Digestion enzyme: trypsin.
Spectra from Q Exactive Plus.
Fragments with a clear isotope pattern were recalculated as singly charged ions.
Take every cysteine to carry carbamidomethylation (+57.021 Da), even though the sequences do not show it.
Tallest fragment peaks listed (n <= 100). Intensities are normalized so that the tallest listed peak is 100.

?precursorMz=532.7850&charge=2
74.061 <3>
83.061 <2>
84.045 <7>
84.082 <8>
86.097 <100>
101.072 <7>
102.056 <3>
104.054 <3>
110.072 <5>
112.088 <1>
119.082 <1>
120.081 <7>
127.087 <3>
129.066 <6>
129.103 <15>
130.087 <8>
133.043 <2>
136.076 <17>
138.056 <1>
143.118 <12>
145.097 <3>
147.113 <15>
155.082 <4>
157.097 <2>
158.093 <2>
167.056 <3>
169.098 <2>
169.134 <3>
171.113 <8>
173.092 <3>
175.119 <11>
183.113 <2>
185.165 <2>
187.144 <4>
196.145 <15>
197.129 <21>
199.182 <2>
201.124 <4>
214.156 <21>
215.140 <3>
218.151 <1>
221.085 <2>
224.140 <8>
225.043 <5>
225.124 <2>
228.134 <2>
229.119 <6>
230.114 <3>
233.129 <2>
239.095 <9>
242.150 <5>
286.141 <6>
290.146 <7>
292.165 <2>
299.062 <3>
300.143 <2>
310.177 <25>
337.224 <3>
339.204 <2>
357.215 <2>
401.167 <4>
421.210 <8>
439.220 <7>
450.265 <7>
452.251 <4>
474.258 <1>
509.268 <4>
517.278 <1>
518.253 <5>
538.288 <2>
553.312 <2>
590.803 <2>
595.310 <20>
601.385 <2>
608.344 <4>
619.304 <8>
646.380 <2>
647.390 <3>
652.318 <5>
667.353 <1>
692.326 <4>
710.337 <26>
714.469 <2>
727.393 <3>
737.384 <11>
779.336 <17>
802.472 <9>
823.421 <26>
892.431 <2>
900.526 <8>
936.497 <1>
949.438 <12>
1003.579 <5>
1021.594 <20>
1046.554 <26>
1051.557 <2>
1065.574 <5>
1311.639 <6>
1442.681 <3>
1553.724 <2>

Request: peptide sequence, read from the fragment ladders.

The 2+ precursor at m/z 532.7850 corresponds to a neutral mass of 1063.555 Da.

y series, reading in from the C-terminus, initial value water plus a proton (19.018):
y1 147.113: +128.095 = K
y2 310.177: +163.064 = Y
y3 439.220: +129.043 = E
y4 538.288: +99.068 = V
y5 595.310: +57.022 = G
y6 710.337: +115.027 = D
y7 823.421: +113.084 = L/I
y8 936.497: +113.076 = L/I
Gap between the last y ion and the whole peptide (MH+): 128.07 = Q

This spectrum was matched to QILDGVEYK, which has a computed mass of 1063.555 Da. The ladders do not distinguish L from I.

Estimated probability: 0.99
Fragment annotation:
immonium E-H2O	84.045
immonium K-NH3	84.082
immonium L/I	86.097
a1	101.072
immonium E	102.056
y1-H2O	129.103
y1-NH3	130.087
immonium Y	136.076
y1	147.113
int. GV	157.097
int. LD-CO	201.124
a2	214.156
b2-H2O	224.140
b2-NH3	225.124
int. LD	229.119
b2	242.150
int. LDG	286.141
y2-H2O	292.165
y2	310.177
b3-H2O	337.224
int. DGVE	401.167
y3-H2O	421.210
y3	439.220
b4-H2O	452.251
b5-H2O	509.268
y4	538.288
y5	595.310
b6-H2O	608.344
y6-H2O	692.326
y6	710.337
b7-H2O	737.384
y7	823.421
y8	936.497